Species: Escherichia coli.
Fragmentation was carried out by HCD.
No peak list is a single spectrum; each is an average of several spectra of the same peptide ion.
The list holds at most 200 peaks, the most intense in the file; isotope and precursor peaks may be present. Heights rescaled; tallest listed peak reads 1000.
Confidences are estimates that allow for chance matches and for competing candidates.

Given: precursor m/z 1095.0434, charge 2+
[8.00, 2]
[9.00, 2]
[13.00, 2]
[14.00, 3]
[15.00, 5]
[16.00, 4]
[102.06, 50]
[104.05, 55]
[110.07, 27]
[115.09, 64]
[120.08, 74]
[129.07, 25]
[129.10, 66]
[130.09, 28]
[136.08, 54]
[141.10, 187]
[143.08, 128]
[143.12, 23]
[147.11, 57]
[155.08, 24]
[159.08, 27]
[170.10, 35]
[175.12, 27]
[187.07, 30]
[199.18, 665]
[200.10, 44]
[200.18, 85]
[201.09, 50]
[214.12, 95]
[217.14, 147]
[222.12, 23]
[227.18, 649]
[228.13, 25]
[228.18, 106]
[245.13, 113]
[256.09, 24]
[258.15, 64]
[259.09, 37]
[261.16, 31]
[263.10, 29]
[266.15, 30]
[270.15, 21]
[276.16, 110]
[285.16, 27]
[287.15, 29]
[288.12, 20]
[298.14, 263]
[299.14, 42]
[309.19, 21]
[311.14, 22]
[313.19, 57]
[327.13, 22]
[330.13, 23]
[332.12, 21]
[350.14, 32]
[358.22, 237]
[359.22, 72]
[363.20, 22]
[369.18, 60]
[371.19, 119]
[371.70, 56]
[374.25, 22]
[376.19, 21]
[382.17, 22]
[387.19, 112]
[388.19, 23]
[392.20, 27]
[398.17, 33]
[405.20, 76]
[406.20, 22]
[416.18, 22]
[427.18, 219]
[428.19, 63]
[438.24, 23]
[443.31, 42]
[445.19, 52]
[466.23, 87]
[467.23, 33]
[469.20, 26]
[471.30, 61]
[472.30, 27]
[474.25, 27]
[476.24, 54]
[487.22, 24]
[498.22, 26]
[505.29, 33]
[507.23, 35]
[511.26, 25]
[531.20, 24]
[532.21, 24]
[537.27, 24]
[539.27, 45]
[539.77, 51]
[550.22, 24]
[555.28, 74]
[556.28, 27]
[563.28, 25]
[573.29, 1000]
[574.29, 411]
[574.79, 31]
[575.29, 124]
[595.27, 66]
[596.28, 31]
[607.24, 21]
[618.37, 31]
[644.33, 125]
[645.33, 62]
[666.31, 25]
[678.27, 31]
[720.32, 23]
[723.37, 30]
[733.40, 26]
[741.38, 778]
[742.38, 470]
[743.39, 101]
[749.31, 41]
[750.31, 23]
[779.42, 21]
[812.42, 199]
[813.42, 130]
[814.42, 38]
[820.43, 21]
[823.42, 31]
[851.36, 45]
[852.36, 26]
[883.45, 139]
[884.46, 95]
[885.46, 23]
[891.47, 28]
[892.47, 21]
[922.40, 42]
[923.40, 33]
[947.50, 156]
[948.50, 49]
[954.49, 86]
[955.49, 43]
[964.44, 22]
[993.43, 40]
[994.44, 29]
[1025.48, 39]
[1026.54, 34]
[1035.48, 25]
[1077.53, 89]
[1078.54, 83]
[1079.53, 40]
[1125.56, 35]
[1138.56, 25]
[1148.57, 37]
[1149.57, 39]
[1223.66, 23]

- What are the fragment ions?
  147.11 = y1, 276.16 = y2, 405.20 = y3, 476.24 = y4, 573.29 = y5, 644.33 = y6, 741.38 = y7, 812.42 = y8, 883.45 = y9, 954.49 = y10, 227.18 = b2, 129.10 = y1-H2O, 130.09 = y1-NH3, 258.15 = y2-H2O, 387.19 = y3-H2O, 555.28 = y5-H2O, 723.37 = y7-H2O, 199.18 = a2, 115.09 = internal AA-CO, 129.07 = internal GA, 143.08 = internal AA, 159.08 = internal SA, 187.07 = internal EG, 200.10 = internal GAA, 201.09 = internal AE, 214.12 = internal AAA, 259.09 = internal EE, 261.16 = internal IF, 263.10 = internal FD, 266.15 = internal PAP, 285.16 = internal AAAA, 288.12 = internal SAE, 298.14 = internal PAE, 330.13 = internal AEE, 332.12 = internal FDS-H2O, 350.14 = internal FDS, 369.18 = internal APAE, 376.19 = internal IFD, 427.18 = internal PAEE, 466.23 = internal PAPAE, 595.27 = internal PAPAEE, 102.06 = Imm-E, 104.05 = Imm-M, 120.08 = Imm-F, 200.18 = a2+i, 228.18 = b2+i, 299.14 = internal PAE+i, 388.19 = y3-H2O+i, 406.20 = y3+i, 428.19 = internal PAEE+i, 467.23 = internal PAPAE+i, 556.28 = y5-H2O+i, 574.29 = y5+i, 575.29 = y5+2i, 596.28 = internal PAPAEE+i, 645.33 = y6+i, 742.38 = y7+i, 743.39 = y7+2i, 813.42 = y8+i, 814.42 = y8+2i, 884.46 = y9+i, 885.46 = y9+2i, 955.49 = y10+i

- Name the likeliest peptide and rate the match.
  * LIM[Oxidation]IFDSAEGAAAAAPAPAEEK, secure

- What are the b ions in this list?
  b2.

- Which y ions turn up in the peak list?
  y1, y2, y3, y4, y5, y6, y7, y8, y9 and y10.

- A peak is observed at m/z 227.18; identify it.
  m/z 227.18 is labelled b2, which refers to the first 2 residues (LI), charge 1+.

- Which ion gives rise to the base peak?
  Assignment for m/z 573.29: y5, i.e. the last 5 residues (PAEEK), charge 1+.